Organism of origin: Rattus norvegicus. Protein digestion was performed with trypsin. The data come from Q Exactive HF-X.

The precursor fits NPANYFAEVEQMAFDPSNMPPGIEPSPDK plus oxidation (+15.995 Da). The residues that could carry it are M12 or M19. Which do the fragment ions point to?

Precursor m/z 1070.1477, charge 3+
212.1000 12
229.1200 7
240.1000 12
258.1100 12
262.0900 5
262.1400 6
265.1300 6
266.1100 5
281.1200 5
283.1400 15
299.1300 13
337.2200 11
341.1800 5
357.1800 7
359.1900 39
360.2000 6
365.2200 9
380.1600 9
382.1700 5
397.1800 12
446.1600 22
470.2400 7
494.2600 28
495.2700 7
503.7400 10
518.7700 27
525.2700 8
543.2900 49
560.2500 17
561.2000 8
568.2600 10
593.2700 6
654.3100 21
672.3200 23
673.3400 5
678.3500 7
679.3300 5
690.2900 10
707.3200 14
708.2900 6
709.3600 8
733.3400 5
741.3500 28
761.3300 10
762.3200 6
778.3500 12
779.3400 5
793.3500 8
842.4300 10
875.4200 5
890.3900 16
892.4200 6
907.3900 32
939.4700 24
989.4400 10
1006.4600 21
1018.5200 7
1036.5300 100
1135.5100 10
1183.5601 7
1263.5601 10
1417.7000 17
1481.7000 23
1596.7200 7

With the modification at M19, the peptide reads NPANYFAEVEQMAFDPSNM[Oxidation]PPGIEPSPDK. The fragment evidence, y14(2+) at 741.3500, y11 at 1183.5601 and y14 at 1481.7000, agrees with M19 but not with M12.

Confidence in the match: near certain
Peak labels: y10 = 1036.53 | y3 = 359.19 | b8 = 907.39 | int. PPGIE = 494.26 | y14(2+) = 741.35 | y10(2+) = 518.77 | y9 = 939.47 | y6 = 672.32 | y14 = 1481.70 | b9 = 1006.46 | y6-H2O = 654.31 | y14-CH4SO = 1417.70 | b5 = 560.25 | b3 = 283.14 | b6 = 707.32 | b4 = 397.18 | b7 = 778.35 | b2 = 212.10 | int. EQ = 258.11 | int. EQ-H2O = 240.10 | b10 = 1135.51 | b9-NH3 = 989.44 | b7-NH3 = 761.33 | b11 = 1263.56 | y8 = 842.43 | b6-NH3 = 690.29 | b4-NH3 = 380.16 | int. PPGI = 365.22 | y5-H2O = 525.27 | int. EV = 229.12 | y10-H2O = 1018.52 | y11 = 1183.56 | y9(2+) = 470.24 | y15 = 1596.72 | int. PANYF = 593.27 | b3-H2O = 265.13 | y2 = 262.14 | b3-NH3 = 266.11 | y3-H2O = 341.18